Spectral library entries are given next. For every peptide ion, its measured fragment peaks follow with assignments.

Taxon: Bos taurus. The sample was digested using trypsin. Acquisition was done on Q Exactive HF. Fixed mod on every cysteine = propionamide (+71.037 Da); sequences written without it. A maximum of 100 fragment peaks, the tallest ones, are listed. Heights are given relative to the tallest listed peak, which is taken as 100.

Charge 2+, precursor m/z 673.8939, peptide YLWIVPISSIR
#1 101.071: 9.1
#2 102.055: 13.7
#3 110.071: 20.0
#4 120.081: 45.1
#5 129.102: 20.9
#6 130.065: 5.2
#7 130.086: 7.4
#8 136.064: 4.8
#9 136.076: 100.0 immonium Y
#10 141.102: 4.2
#11 143.117: 7.7
#12 147.112: 13.1
#13 155.081: 5.6
#14 157.134: 4.9
#15 158.092: 7.3 y1-17
#16 159.078: 3.4
#17 159.091: 82.0 immonium W
#18 168.581: 8.3
#19 168.601: 4.9
#20 169.096: 4.2
#21 169.133: 4.1
#22 175.119: 75.1 y1
#23 185.129: 5.6
#24 185.164: 4.4
#25 186.124: 4.4
#26 187.088: 3.4
#27 197.128: 9.5
#28 199.179: 5.7
#29 201.086: 4.1
#30 201.123: 10.2
#31 209.139: 5.1
#32 215.139: 8.7
#33 226.118: 7.2
#34 227.174: 3.4
#35 228.135: 4.4
#36 229.117: 16.7
#37 232.139: 3.4
#38 233.166: 3.4
#39 237.133: 9.6
#40 238.118: 3.5
#41 242.151: 5.2
#42 243.138: 3.4
#43 244.130: 7.4
#44 244.165: 13.0
#45 246.156: 66.6
#46 249.160: 44.1 a2
#47 255.149: 5.9
#48 261.156: 40.7
#49 263.138: 4.6
#50 265.116: 3.9
#51 272.176: 40.1
#52 277.154: 24.6 b2
#53 283.144: 6.6
#54 292.128: 4.3
#55 296.197: 5.4
#56 300.165: 47.0
#57 303.563: 3.6
#58 311.138: 3.6
#59 323.170: 4.4
#60 336.705: 6.1 y6^2
#61 340.160: 8.0
#62 344.154: 6.3
#63 357.213: 4.0
#64 358.170: 6.2
#65 374.240: 13.9
#66 385.244: 10.0
#67 399.238: 6.6 int WIV
#68 413.244: 9.1
#69 418.212: 7.0
#70 428.718: 3.9
#71 429.208: 10.9
#72 445.278: 26.1
#73 463.235: 39.7 b3
#74 487.249: 7.5
#75 500.251: 4.5
#76 527.288: 4.8
#77 532.321: 7.4
#78 548.326: 3.6 a4
#79 562.299: 4.1
#80 576.322: 11.9 b4
#81 582.284: 3.5
#82 592.269: 3.6
#83 594.297: 8.6
#84 600.336: 12.8
#85 640.307: 3.6
#86 655.378: 4.7 y6-17
#87 656.373: 17.4
#88 657.336: 28.8
#89 695.384: 7.1
#90 727.379: 6.5
#91 732.380: 3.5
#92 757.358: 15.5
#93 771.471: 71.7 y7
#94 838.403: 4.7
#95 856.426: 5.9
#96 870.446: 4.0
#97 884.556: 48.6 y8
#98 909.476: 4.6
#99 961.439: 3.4
#100 1070.635: 33.6 y9
Estimated probability: 0.98

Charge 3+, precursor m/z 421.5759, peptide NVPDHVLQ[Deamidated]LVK
#1 101.071: 3.7
#2 102.055: 9.0
#3 110.071: 31.0 immonium H
#4 120.081: 14.1
#5 127.087: 24.2
#6 129.066: 4.1
#7 129.102: 30.6 y1-18
#8 130.086: 25.0 y1-17
#9 136.075: 21.0
#10 141.102: 18.1
#11 143.117: 7.2
#12 147.113: 45.3 y1
#13 152.071: 8.7
#14 169.096: 18.1
#15 169.133: 4.1 int VP-28
#16 170.059: 5.2
#17 171.112: 4.4
#18 175.118: 11.6
#19 185.165: 4.4
#20 186.124: 100.0 a2
#21 195.078: 4.0
#22 197.128: 14.1 int VP
#23 199.107: 5.2
#24 200.117: 4.5
#25 209.140: 5.1 int HV-28
#26 212.972: 12.3
#27 213.087: 4.6 int PD
#28 214.118: 16.2 b2
#29 215.139: 7.4 int LQ[Deamidated]-28
#30 228.170: 3.9 y2-18
#31 237.134: 6.6 int HV
#32 243.133: 11.7 int LQ[Deamidated]
#33 246.181: 18.6 y2
#34 253.093: 4.5 int DH
#35 320.820: 4.2
#36 338.207: 4.1
#37 346.171: 6.0
#38 350.145: 11.5 int PDH
#39 350.536: 9.5 y9^3
#40 356.216: 7.4 int LQ[Deamidated]L
#41 359.265: 13.3 y3
#42 405.210: 4.0
#43 419.262: 19.4 y7^2
#44 463.230: 5.2
#45 470.301: 5.0
#46 475.798: 5.0
#47 476.775: 16.3 y8^2
#48 481.773: 5.4
#49 488.303: 22.2 y4
#50 516.294: 8.7 y9-18^2
#51 525.304: 46.0 y9^2
#52 601.392: 31.8 y5
#53 691.340: 9.6 int PDHVLQ[Deamidated]
#54 700.455: 8.5 y6
#55 702.372: 6.2
#56 804.419: 12.1
#57 837.523: 6.4 y7
Estimated probability: 0.99

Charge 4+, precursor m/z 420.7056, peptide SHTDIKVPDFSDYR
#1 120.071: 3.9
#2 120.081: 93.8 immonium F
#3 129.102: 20.6
#4 131.212: 3.4
#5 136.076: 6.3 immonium Y
#6 139.295: 3.5
#7 145.034: 3.3
#8 149.912: 3.9
#9 157.133: 17.8
#10 158.092: 5.3 y1-17
#11 175.072: 3.3
#12 175.119: 17.1 y1
#13 185.164: 8.0
#14 212.967: 13.4
#15 213.086: 14.6 int PD
#16 225.098: 25.9 b2
#17 232.140: 20.9
#18 233.165: 54.9
#19 235.107: 6.4 int FS
#20 239.088: 7.3
#21 251.103: 5.1
#22 261.159: 13.3
#23 303.566: 4.6
#24 308.196: 7.6
#25 326.146: 3.6 b3
#26 338.182: 62.9 y2
#27 391.210: 7.2 b7^2
#28 393.286: 7.0
#29 441.175: 12.3 b4
#30 453.207: 20.3 y3
#31 478.306: 3.8
#32 488.245: 6.7 b9-18^2
#33 494.235: 6.8
#34 497.254: 9.2 b9^2
#35 540.238: 12.5 y4
#36 554.263: 4.7 b5
#37 581.267: 100.0
#38 657.357: 5.8
#39 710.321: 7.0
#40 728.336: 41.1
#41 763.401: 5.0 b7-18
#42 1679.650: 4.0
Estimated probability: 0.99

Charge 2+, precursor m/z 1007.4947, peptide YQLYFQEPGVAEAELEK
#1 161.125: 7.5
#2 181.097: 13.0
#3 186.923: 7.8
#4 212.971: 29.6
#5 275.104: 13.0 b2-17
#6 292.129: 86.4 b2
#7 303.480: 8.8
#8 303.572: 9.7
#9 405.216: 40.3 b3
#10 435.072: 9.8
#11 589.313: 10.6 y5
#12 654.305: 15.2
#13 718.352: 9.0 y6
#14 789.390: 14.3 y7
#15 1042.544: 100.0 y10
#16 1153.573: 19.7 y11-18
#17 1171.584: 22.4 y11
#18 1190.510: 10.7
#19 1222.494: 9.3
#20 1282.614: 23.8 y12-17
#21 1299.646: 15.8 y12
#22 1446.694: 26.0 y13
#23 1609.735: 19.5
Estimated probability: 0.99